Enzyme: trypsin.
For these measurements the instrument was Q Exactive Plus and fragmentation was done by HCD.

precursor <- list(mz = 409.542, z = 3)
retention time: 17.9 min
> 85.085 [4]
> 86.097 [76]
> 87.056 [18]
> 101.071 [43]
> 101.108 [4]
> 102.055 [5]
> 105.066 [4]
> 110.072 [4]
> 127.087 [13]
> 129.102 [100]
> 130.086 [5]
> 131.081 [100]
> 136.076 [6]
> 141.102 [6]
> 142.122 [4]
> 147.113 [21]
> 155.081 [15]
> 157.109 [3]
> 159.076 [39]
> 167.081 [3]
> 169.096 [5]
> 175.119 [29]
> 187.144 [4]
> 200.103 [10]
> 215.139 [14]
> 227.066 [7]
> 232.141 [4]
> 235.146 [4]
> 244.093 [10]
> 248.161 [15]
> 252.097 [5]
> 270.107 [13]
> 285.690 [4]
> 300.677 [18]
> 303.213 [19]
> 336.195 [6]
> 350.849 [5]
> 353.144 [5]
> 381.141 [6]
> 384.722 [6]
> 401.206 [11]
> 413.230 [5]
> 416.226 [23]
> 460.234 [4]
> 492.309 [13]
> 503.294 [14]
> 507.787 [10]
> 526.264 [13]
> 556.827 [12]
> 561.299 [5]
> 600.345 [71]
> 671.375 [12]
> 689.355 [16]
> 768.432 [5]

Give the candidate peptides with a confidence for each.
  SAQDGPAPAEKR, probability 0.99

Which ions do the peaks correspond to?
mz,ion
101.07,imm. Q
101.11,imm. K
102.06,imm. E
127.09,int(GP-CO)
131.08,a2
141.10,int(PA-CO)
155.08,int(GP)
157.11,y1-H2O
159.08,b2
169.10,int(PA)
175.12,y1
200.10,int(AQ)
244.09,int(QD)
270.11,b3-NH3
300.68,y5^2+
303.21,y2
336.20,y6^2+
384.72,y7^2+
413.23,y8^2+
503.29,y4
526.26,y10-NH3^2+
600.35,y5
671.38,y6
768.43,y7

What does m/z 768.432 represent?
The peak at m/z 768.432 comes from y7, that is, the last 7 residues (PAPAEKR), charge 1+.

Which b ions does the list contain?
b2.